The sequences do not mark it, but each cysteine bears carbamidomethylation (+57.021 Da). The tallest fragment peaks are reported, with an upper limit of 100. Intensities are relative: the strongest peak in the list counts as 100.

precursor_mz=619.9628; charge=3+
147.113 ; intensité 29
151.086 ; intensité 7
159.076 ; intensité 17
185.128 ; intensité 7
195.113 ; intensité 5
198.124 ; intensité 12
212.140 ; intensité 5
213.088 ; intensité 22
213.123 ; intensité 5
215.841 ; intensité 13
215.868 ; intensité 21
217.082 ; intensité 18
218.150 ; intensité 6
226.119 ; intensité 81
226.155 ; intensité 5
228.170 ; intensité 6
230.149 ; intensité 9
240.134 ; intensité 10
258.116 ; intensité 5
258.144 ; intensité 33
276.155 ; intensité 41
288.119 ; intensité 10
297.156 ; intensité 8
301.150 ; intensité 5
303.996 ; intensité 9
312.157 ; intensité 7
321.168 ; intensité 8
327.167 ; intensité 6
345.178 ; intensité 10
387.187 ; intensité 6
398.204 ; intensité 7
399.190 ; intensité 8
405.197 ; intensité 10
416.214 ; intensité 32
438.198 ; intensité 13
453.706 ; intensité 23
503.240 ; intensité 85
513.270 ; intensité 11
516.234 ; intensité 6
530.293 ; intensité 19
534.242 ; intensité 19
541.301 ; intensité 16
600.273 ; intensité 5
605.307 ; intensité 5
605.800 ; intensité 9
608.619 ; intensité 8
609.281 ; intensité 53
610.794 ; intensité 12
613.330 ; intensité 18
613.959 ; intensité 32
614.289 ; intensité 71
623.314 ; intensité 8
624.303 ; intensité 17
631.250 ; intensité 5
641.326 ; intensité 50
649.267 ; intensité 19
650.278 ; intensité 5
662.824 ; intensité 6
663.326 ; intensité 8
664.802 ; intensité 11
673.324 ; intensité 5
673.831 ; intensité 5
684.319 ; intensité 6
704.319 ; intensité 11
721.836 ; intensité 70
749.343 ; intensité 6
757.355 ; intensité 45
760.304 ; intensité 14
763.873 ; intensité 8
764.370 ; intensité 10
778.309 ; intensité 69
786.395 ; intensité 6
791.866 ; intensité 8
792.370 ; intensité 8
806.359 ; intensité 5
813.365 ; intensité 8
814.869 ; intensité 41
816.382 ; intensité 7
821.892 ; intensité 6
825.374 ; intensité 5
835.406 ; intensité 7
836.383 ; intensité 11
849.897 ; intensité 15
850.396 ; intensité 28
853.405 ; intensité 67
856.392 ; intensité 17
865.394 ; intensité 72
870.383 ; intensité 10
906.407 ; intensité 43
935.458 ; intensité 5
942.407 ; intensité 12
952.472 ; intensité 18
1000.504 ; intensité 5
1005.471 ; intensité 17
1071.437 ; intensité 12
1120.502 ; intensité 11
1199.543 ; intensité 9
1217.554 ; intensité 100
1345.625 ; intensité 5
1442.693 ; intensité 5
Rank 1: KTDAPQPDVKEDEEEK [99%]
Mods: none | Error: +1.4 ppm | Bond coverage: 15 of 15 | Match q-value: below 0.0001
Annotation: 1217.55 y10 | 503.24 y8^2 | 226.12 int. PQ | 865.39 y15^2 | 614.29 precursor-17^3 | 721.84 y12^2 | 778.31 y6 | 853.41 b8 | 609.28 y10^2 | 641.33 b6 | 757.36 y13^2 | 906.41 y7 | 276.16 y2 | 814.87 y14^2 | 258.14 y2-18 | 613.96 precursor-18^3 | 416.21 b4 | 147.11 y1 | 453.71 y7^2 | 213.09 int. PD | 534.24 y4 | 649.27 y5 | 952.47 b9 | 613.33 a6 | 217.08 int. TD | 1005.47 y8 | 624.30 b6-17 | 856.39 b15^2 | 760.30 y6-18 | 438.20 int. PQPD | 198.12 int. PQ-28 | 664.80 y11-17^2 | 513.27 b5 | 836.38 b8-17 | 1120.50 y9 | 345.18 b3 | 288.12 int. TDA | 405.20 y3 | 1199.54 y10-18 | 230.15 b2 | 623.31 b6-18 | 399.19 b4-17 | 792.37 b14^2 isotope | 297.16 int. APQ | 791.87 b14^2 | 321.17 b6^2 | 663.33 b12^2 isotope | 398.20 b4-18 | 312.16 int. PDV | 662.82 b12^2 | 228.17 int. VK | 387.19 y3-18 | 327.17 b3-18 | 516.23 y4-18 | 684.32 int. PDVKED | 806.36 y14-17^2 | 212.14 b2-18 | 605.31 b11^2 | 213.12 b2-17 | 600.27 y10-18^2 | 1345.63 y11

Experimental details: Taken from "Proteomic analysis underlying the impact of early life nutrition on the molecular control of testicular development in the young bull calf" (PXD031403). The sample comes from Bos taurus. Experimental condition: material: testes parenchyma. The proteins had been digested by trypsin. Fragmentation was carried out by HCD, with Q Exactive as the instrument.